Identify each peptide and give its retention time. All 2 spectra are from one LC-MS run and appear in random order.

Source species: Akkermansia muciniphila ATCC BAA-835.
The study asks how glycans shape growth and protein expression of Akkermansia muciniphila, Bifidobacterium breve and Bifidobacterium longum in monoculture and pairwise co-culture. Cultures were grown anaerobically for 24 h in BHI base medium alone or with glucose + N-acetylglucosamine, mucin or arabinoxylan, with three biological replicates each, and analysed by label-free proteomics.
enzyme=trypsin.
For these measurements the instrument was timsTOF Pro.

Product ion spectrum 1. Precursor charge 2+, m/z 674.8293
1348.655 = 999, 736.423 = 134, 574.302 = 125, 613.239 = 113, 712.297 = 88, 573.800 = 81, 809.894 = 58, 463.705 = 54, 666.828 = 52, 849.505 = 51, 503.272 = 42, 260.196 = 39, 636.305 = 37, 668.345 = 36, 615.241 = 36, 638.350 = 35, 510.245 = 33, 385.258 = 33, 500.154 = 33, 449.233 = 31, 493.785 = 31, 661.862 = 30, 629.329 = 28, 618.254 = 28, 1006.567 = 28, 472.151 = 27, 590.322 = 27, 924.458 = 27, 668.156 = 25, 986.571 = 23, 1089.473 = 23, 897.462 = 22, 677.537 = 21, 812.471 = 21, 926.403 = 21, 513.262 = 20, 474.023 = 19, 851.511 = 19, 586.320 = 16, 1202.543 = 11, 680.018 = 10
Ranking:
* SDC(cam)HLVVDYLK 99%
Peak identities: 260.196 y2 +LK | 736.423 y6 | 849.505 y7 +L | 986.571 y8 +H | 493.785 y8^2 | 573.800 y9^2 +C(cam) | 500.154 b4 | 613.239 b5 +L | 712.297 b6 +V | 926.403 b8 +VD | 463.705 b8^2 | 1089.473 b9 +Y | 1202.543 b10 +L | 1348.655 prec | 510.245 internal C(cam)HLV
Retention time: 16.2 min

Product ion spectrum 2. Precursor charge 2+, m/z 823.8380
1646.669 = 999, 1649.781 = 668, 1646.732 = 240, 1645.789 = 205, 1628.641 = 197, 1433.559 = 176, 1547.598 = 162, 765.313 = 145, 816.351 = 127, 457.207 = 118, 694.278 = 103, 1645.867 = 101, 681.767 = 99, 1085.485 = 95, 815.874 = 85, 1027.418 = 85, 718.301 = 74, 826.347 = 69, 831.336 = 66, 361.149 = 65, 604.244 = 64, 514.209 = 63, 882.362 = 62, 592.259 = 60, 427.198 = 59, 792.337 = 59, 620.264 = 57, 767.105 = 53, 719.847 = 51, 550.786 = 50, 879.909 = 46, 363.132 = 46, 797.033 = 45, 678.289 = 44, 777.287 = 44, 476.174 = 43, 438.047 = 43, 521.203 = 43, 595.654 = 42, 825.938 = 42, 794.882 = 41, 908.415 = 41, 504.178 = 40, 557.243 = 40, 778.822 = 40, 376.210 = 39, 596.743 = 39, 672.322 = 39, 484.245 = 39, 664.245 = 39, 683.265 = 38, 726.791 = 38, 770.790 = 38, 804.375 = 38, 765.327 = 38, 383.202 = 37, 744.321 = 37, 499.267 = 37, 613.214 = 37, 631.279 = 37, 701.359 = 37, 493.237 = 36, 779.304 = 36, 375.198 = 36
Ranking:
* VNAN(deam)GYFDAM(ox)DADAR 95%
Peak identities: 694.278 y6 | 765.313 y7 +A | 1027.418 y9 +FD | 514.209 y9^2 | 681.767 y12^2 +N(deam)GY | 1433.559 y13 +A | 1547.598 y14 +N | 457.207 b5 | 620.264 b6 +Y | 882.362 b8 +FD | 816.351 y8-CH4SO | 1646.669 prec
Retention time: 12.7 min